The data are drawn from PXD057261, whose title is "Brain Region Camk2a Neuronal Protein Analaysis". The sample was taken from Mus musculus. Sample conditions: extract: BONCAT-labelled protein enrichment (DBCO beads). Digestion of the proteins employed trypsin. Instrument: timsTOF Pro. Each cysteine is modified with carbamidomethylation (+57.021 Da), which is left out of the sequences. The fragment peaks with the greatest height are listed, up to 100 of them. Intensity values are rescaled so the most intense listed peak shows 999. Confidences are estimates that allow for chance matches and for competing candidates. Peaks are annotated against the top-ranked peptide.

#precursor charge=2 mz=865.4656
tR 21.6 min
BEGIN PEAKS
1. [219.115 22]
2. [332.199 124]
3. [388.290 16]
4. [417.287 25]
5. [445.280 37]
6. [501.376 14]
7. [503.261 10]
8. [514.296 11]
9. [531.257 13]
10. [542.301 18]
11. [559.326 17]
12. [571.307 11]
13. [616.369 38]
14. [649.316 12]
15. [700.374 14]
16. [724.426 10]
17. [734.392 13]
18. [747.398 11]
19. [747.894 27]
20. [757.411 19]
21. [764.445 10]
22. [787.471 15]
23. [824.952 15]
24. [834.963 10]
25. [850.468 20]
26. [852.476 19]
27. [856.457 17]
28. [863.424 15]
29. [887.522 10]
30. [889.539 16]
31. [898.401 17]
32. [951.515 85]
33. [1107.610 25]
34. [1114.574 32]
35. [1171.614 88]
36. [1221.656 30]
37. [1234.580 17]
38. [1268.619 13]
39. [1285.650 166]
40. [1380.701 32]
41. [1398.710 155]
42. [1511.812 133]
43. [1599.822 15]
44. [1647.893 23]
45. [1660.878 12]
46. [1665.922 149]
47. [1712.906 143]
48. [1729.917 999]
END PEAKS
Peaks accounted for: y3 +LKK at 388.290 | y4 +L at 501.376 | y7 +SM[Oxidation]D at 850.468 | y8 +T at 951.515 | y9 +Y at 1114.574 | y10 +G at 1171.614 | y11 +N at 1285.650 | y12 +I at 1398.710 | y13 +L at 1511.812 | b2 +AF at 219.115 | b3 +L at 332.199 | b4 +I at 445.280 | b5 +N at 559.326 | y8-64 at 887.522 | y10-64 at 1107.610 | y11-17 at 1268.619 | y12-18 at 1380.701 | y13-18^2+ at 747.398 | y13-17^2+ at 747.894 | b5-17 at 542.301 | b8-17 at 863.424 | a4 at 417.287 | parent-18^2+ at 856.457 | parent at 1729.917
Candidate peptides:
* AFLINGYTSM[Oxidation]DLLKK: 0.99
Elemental formula: C79H128N18O23S
Calculated monoisotopic mass: 1728.9120 Da
Cleavages seen: 9 of 14
Taxon: Mus musculus
Observed mass: 1728.917 Da
Stretches of unproven order: A1-F2, S9-D11, L13-K15